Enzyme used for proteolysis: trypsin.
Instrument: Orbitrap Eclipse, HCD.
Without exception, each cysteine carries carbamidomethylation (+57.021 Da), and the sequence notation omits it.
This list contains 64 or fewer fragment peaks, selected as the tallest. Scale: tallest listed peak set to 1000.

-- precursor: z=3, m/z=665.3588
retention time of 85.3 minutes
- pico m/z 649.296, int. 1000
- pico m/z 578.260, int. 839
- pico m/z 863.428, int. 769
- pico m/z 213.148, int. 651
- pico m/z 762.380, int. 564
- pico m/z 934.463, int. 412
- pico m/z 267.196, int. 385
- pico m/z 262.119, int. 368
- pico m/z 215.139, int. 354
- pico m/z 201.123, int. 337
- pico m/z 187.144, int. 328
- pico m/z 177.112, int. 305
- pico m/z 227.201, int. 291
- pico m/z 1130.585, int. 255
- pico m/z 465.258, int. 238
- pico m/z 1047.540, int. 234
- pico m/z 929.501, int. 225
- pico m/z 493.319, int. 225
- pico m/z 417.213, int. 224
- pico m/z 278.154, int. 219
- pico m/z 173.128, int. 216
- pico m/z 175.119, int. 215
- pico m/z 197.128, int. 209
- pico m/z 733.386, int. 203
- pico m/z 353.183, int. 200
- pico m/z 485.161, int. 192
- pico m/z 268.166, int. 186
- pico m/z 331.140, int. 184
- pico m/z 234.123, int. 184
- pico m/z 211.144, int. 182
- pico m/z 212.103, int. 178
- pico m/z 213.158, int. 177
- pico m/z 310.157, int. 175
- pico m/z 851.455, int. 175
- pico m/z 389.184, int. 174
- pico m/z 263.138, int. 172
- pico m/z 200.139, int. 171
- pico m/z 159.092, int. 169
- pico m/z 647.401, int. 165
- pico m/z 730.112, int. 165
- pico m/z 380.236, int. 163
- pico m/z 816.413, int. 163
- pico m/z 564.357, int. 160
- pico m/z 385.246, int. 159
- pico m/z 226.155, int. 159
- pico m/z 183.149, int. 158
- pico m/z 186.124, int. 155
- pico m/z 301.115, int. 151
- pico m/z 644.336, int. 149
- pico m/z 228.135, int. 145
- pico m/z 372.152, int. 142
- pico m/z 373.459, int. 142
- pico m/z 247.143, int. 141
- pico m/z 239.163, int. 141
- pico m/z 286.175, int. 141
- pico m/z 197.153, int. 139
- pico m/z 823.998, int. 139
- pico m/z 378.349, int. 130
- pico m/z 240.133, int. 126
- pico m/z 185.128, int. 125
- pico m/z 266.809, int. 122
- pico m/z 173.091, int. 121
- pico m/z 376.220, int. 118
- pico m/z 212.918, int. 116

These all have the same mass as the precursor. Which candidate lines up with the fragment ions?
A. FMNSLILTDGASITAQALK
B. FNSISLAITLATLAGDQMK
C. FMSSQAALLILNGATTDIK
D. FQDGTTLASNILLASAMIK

Option B: FNSISLAITLATLAGDQMK.

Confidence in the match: secure
Interpreted peaks:
278.154 → y2
578.260 → y5
649.296 → y6
762.380 → y7
863.428 → y8
934.463 → y9
1047.540 → y10
262.119 → b2
733.386 → b7
389.184 → y3-17
1130.585 → y11-18
331.140 → b3-18
644.336 → b6-18
929.501 → b9-18
234.123 → a2
268.166 → internal AIT-18
286.175 → internal AIT
301.115 → internal GDQ
372.152 → internal AGDQ
385.246 → internal ISLA